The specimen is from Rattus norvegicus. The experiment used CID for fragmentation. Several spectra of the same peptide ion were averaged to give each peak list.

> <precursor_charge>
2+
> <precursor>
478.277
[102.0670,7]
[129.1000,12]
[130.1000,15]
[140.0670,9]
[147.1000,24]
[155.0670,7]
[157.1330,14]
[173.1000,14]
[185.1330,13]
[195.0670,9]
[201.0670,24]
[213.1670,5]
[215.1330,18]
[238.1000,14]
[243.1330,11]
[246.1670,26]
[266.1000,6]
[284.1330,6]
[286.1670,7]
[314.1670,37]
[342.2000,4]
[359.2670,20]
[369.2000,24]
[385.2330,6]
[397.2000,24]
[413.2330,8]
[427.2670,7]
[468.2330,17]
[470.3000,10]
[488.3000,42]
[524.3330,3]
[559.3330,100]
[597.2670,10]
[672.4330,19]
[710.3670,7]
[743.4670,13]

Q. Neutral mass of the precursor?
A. Mass (neutral) 954.539 Da, computed as (m/z − 1.00728) × 2.

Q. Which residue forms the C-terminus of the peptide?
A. K, that is, lysine.

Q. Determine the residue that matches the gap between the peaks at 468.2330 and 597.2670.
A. Observed difference: 129.0340. Matching residue: glutamate (E). Residue mass: 129.0426.

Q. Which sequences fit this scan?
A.
1. Q[-17.0265]TALAELVK 99%

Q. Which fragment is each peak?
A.
y3	359.2670
y4	488.3000
y5	559.3330
y6	672.4330
y7	743.4670
b3	284.1330
b4	397.2000
b5	468.2330
b6	597.2670
b7	710.3670
y1-H2O	129.1000
y4-H2O	470.3000
b2-H2O	195.0670
b3-H2O	266.1000
internal EL-CO	215.1330
internal EL	243.1330
internal LAE	314.1670
internal ELV	342.2000
internal AELV	413.2330

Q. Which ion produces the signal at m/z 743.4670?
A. At m/z 743.4670: y7, corresponding to the last 7 residues (ALAELVK), charge 1+.